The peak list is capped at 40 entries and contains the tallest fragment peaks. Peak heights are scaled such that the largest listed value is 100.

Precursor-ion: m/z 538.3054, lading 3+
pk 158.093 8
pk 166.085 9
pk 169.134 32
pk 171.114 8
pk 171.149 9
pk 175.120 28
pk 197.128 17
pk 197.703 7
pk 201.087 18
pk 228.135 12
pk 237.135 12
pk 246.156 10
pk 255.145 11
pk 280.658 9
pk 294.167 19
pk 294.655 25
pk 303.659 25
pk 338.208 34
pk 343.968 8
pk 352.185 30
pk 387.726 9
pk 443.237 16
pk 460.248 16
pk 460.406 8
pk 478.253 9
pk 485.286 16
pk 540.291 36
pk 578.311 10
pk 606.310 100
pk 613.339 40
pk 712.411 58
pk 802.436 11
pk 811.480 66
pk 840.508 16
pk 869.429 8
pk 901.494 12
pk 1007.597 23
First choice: RHPSQPVVVQVNPR
Assignment confidence: 0.99
Could also be: -
Modifications: none | Chemical formula: C70H117N25O19 | Theoretical neutral mass: 1611.8958 Da | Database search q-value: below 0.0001 | Protein's organism: Cupriavidus metallidurans | Observed mass: 1611.894 Da | Residues whose order the peaks leave open: R1-H2, P3-S4, V11-P13
Assignments:
ion	m/z
y1	175.120
y4	485.286
y5	613.339
y6	712.411
y7	811.480
y9	1007.597
b2	294.167
b4	478.253
b5	606.310
b5^2	303.659
b6^2	352.185
b7	802.436
b8	901.494
y1-17	158.093
y2-17	255.145
b4-18	460.248
b5-18^2	294.655
int PV-28	169.134
int PV	197.128
int VQ	228.135

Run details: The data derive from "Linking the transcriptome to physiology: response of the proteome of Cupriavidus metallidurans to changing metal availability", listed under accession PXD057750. Taxon: Cupriavidus metallidurans CH34. Sample conditions: medium: Tris-buffered mineral salt medium with sodium gluconate. The enzyme used for digestion was trypsin. Acquisition: HCD on Orbitrap Exploris 480.